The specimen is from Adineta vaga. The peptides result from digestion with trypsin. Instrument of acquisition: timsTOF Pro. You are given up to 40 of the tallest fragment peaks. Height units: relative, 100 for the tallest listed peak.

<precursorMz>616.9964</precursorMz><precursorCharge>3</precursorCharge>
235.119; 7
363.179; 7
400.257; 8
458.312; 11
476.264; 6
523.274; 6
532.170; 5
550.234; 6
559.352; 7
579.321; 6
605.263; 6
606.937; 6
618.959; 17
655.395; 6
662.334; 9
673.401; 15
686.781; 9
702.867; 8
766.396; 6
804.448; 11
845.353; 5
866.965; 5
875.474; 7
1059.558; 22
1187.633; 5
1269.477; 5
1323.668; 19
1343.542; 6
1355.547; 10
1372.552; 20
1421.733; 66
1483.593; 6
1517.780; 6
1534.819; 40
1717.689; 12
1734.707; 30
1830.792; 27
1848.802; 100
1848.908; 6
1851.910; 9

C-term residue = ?
Arginine (R).

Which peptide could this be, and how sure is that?
GGSIIPHQPSAMNTVLAR (very high, 99%)

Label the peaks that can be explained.
458.312 → y4
559.352 → y5
673.401 → y6
804.448 → y7
875.474 → y8
1059.558 → y10
1187.633 → y11
1421.733 → y13
1534.819 → y14
523.274 → b11(2+)
655.395 → y6-H2O
702.867 → y13-NH3(2+)
1517.780 → y14-NH3
363.179 → int PHQ
476.264 → int IPHQ

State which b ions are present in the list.
b11.

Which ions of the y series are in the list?
y4, y5, y6, y7, y8, y10, y11, y13 and y14.

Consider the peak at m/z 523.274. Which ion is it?
Peak m/z 523.274 -> b11(2+): the first 11 residues (GGSIIPHQPSA), charge 2+.